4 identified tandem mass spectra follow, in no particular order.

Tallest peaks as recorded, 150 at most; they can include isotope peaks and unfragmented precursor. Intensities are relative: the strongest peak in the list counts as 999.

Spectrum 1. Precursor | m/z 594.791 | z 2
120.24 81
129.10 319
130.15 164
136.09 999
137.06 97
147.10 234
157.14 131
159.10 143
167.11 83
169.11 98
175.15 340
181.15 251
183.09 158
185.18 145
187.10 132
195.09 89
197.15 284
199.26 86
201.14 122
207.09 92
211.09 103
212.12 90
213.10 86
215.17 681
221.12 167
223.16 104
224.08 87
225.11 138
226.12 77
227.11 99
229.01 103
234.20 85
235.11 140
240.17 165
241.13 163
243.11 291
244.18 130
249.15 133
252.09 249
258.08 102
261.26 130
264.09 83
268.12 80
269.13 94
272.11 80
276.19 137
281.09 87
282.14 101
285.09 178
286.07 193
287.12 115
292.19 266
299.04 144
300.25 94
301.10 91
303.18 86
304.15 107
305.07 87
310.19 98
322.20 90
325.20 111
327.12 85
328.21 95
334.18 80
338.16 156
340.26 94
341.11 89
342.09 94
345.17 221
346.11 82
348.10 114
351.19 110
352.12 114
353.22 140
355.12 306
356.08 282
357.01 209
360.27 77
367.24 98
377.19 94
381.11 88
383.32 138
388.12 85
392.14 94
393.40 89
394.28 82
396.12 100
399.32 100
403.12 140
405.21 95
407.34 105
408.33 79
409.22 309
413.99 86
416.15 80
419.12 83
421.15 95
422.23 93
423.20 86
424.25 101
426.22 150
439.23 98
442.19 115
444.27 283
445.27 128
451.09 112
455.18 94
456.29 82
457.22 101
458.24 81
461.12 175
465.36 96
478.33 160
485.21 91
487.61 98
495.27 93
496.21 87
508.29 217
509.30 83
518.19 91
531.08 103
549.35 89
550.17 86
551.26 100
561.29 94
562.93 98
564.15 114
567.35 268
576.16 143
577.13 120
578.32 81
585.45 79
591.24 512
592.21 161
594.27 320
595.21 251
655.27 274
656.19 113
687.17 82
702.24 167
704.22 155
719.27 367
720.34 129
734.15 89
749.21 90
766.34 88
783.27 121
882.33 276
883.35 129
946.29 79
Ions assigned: 175.15 is y1 +R, 322.20 is y2 +M(+15.99), 409.22 is y3 +S, 508.29 is y4 +V, 655.27 is y5 +F, 946.29 is y7 +YQ, 243.11 is b2 +EL, 157.14 is y1-H2O, 304.15 is y2-H2O, 225.11 is b2-H2O, 215.17 is a2, 136.09 is imm(Y), 509.30 is y4 isotope, 656.19 is y5 isotope
Putative peptide: ELYQFVSM(+15.99)R (0.99)

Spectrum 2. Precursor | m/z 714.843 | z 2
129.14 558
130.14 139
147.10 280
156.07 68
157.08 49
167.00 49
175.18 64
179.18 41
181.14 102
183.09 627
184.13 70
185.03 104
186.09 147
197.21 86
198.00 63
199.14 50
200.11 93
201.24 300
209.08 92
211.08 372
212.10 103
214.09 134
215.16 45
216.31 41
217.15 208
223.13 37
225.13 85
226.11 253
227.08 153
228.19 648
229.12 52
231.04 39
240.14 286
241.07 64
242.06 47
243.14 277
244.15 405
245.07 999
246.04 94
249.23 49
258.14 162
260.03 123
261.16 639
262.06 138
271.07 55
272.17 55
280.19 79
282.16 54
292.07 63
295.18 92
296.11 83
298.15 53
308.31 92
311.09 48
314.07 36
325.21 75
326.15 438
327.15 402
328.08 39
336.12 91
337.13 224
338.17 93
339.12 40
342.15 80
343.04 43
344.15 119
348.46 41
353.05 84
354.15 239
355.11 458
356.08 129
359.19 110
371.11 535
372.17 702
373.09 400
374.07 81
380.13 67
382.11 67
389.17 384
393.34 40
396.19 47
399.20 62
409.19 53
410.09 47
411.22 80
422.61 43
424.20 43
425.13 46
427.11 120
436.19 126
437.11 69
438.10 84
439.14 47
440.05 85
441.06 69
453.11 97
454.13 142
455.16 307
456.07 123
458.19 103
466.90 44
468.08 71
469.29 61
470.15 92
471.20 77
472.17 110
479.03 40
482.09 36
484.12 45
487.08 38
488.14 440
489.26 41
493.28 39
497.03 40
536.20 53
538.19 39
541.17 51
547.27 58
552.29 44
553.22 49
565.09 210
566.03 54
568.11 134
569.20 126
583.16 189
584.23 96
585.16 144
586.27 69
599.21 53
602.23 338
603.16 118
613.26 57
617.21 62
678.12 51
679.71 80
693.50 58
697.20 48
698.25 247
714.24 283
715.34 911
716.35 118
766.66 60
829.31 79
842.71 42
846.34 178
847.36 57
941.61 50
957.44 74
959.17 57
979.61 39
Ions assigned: 147.10 is y1 +K, 261.16 is y2 +N, 389.17 is y3 +Q, 602.23 is y5 +NV, 846.34 is y7 +ML, 211.08 is b2 +(-18.01)-EV, 326.15 is b3 +D, 455.16 is b4 +E, 583.16 is b5 +Q, 129.14 is y1-H2O, 243.14 is y2-H2O, 244.15 is y2-NH3, 371.11 is y3-H2O, 372.17 is y3-NH3, 957.44 is y8-NH3, 697.20 is b6-NH3, 183.09 is a2, 298.15 is a3, 427.11 is a4, 488.14 is y4 or y8^2+, 456.07 is b4 isotope, 584.23 is b5 isotope, 603.16 is y5 isotope, 847.36 is y7 isotope
Putative peptide: (-18.01)-EVDEQMLNVQNK (0.99)

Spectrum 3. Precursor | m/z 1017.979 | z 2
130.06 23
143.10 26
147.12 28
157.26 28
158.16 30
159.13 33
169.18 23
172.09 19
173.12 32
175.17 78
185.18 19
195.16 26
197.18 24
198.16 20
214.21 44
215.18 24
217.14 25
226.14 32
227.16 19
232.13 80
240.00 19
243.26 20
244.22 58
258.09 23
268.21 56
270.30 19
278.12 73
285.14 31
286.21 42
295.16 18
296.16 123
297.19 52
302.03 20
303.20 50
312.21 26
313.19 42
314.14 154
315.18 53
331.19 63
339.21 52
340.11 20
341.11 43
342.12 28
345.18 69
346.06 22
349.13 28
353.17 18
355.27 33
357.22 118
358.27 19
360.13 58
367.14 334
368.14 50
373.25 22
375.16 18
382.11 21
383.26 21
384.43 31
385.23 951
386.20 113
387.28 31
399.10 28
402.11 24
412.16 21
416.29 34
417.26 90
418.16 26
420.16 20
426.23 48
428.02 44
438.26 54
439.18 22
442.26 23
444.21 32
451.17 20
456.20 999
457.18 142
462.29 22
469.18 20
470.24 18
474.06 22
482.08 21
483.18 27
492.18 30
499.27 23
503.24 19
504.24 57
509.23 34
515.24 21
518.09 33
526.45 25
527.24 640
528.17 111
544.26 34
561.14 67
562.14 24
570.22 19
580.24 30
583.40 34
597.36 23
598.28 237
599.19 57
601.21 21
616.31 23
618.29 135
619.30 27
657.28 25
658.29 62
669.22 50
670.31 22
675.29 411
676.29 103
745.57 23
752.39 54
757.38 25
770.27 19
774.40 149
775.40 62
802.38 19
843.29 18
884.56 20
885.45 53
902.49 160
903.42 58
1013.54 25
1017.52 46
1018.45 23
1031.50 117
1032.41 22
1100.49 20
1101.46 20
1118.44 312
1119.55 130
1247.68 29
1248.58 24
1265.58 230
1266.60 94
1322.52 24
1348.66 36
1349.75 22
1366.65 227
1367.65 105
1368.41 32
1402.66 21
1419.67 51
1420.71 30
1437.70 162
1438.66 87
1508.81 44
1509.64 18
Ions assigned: 175.17 is y1 +R, 232.13 is y2 +G, 303.20 is y3 +A, 360.13 is y4 +G, 417.26 is y5 +G, 504.24 is y6 +S, 618.29 is y8 +GG, 675.29 is y9 +G, 774.40 is y10 +V, 902.49 is y11 +Q, 1031.50 is y12 +E, 1118.44 is y13 +S, 1265.58 is y14 +F, 1366.65 is y15 +T, 1437.70 is y16 +A, 314.14 is b3 +(-17.03)-QTT, 385.23 is b4 +A, 456.20 is b5 +A, 527.24 is b6 +A, 598.28 is b7 +A, 669.22 is b8 +A, 285.14 is y3-H2O, 544.26 is y7-NH3, 657.28 is y9-H2O, 658.29 is y9-NH3, 757.38 is y10-NH3, 885.45 is y11-NH3, 1013.54 is y12-H2O, 1100.49 is y13-H2O, 1101.46 is y13-NH3, 1247.68 is y14-H2O, 1348.66 is y15-H2O, 1419.67 is y16-H2O, 195.16 is b2-H2O, 296.16 is b3-H2O, 367.14 is b4-H2O, 438.26 is b5-H2O, 509.23 is b6-H2O, 580.24 is b7-H2O, 752.39 is b9-H2O, 357.22 is a4, 499.27 is a6, 386.20 is b4 isotope, 418.16 is y5 isotope, 457.18 is b5 isotope, 528.17 is b6 isotope, 599.19 is b7 isotope, 619.30 is y8 isotope, 670.31 is b8 isotope, 676.29 is y9 isotope, 775.40 is y10 isotope, 903.42 is y11 isotope, 1032.41 is y12 isotope, 1119.55 is y13 isotope, 1266.60 is y14 isotope, 1349.75 is y15-H2O isotope, 1367.65 is y15 isotope, 1438.66 is y16 isotope
Putative peptide: (-17.03)-QTTAAAAATFSEQVGGGSGGAGR (0.99)

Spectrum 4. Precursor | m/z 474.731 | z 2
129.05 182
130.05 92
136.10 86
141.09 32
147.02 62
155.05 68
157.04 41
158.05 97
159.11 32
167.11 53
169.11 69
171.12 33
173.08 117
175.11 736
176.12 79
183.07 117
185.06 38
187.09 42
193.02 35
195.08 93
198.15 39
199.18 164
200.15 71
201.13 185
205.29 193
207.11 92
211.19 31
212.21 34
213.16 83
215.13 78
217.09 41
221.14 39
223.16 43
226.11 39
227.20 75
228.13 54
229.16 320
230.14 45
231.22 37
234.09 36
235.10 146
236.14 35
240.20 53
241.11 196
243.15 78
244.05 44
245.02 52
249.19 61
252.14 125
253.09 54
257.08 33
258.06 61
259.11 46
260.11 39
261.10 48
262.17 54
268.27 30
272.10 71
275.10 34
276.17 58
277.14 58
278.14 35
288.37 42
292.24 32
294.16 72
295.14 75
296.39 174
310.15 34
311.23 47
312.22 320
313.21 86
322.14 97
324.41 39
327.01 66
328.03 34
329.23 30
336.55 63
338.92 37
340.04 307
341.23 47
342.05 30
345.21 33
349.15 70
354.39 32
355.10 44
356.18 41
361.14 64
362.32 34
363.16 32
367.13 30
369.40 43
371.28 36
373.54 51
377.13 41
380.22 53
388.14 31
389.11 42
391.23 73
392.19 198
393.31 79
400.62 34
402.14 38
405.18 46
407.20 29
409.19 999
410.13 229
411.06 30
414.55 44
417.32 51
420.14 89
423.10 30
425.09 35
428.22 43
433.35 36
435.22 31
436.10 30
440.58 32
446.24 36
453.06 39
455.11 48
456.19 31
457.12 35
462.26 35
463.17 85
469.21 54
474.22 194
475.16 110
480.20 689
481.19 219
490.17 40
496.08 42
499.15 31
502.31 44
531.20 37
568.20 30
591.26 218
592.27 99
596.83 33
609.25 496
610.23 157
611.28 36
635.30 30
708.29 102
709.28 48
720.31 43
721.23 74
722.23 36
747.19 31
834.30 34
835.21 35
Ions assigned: 175.11 is y1 +R, 312.22 is y2 +H, 409.19 is y3 +P, 480.20 is y4 +A, 609.25 is y5 +E, 708.29 is y6 +V, 241.11 is b2 +(-17.03)-QE, 340.04 is b3 +V, 469.21 is b4 +E, 158.05 is y1-NH3, 392.19 is y3-NH3, 463.17 is y4-NH3, 591.26 is y5-H2O, 322.14 is b3-H2O, 213.16 is a2, 410.13 is y3 isotope, 481.19 is y4 isotope, 610.23 is y5 isotope, 709.28 is y6 isotope
Putative peptide: (-17.03)-QEVEAPHR (0.99)

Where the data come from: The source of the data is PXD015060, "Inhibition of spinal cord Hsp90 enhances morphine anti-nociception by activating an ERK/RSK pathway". Source organism: Mus musculus. Instrument: Orbitrap Fusion Lumos. MS2 resolution: low (0.5 m/z tolerance).